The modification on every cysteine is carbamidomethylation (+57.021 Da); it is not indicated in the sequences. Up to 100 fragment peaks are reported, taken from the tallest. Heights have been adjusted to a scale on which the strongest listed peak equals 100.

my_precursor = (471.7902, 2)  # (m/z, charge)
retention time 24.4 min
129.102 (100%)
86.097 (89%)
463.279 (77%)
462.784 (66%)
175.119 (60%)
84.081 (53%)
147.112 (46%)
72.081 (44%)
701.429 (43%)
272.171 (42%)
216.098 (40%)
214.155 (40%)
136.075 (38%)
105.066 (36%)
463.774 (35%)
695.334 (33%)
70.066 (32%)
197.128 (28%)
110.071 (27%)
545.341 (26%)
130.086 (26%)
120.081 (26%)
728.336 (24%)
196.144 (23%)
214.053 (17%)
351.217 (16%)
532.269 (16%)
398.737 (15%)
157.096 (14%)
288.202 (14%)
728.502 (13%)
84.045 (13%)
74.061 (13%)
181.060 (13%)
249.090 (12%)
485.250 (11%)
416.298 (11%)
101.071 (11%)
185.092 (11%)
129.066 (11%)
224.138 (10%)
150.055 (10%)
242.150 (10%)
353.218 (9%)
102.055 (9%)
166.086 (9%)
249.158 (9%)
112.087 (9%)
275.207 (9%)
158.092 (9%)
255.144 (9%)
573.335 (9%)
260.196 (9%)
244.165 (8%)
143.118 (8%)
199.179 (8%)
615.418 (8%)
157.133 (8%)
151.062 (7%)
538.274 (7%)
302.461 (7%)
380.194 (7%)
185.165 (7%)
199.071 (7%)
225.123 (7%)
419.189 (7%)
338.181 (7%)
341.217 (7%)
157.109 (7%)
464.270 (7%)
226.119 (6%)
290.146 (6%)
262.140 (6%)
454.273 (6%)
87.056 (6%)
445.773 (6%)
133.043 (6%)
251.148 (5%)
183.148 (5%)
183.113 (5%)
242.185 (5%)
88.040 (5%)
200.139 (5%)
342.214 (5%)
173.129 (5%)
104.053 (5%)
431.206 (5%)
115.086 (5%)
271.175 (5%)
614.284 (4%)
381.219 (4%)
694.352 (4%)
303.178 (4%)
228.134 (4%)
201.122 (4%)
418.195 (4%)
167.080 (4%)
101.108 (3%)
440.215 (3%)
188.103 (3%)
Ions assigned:
immonium V 72.081
immonium E-H2O 84.045
immonium K-NH3 84.081
immonium L/I 86.097
a1 101.071
immonium K 101.108
immonium E 102.055
immonium R-NH3 112.087
y1-H2O 129.102
y1-NH3 130.086
y1 147.112
a2 214.155
b2-H2O 224.138
b2-NH3 225.123
b2 242.150
a3 271.175
y6-H2O(2+) 342.214
y6(2+) 351.217
b7(2+) 398.737
y3 416.298
parent-H2O(2+) 462.784
parent-NH3(2+) 463.279
y4 545.341
y6 701.429
Best candidate: QIGVELRK
Probability: 0.90
Mods: none; Molecular formula: C41H75N13O12; Calculated mass: 941.5658 Da; Mass error: +0.0 ppm; Matched intensity: 44%; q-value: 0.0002; Precursor neutral mass: 941.566 Da; Order not fixed by the main ion series: Q1-I2, G3-V4, L6-R7

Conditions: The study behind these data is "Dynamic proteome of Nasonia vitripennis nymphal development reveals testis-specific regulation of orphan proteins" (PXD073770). Organism of origin: Nasonia vitripennis. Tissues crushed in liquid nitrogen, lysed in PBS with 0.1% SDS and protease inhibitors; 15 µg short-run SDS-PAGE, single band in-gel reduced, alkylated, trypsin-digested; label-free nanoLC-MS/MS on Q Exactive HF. Peptides were produced with trypsin as the protease. Source instrument: Q Exactive HF.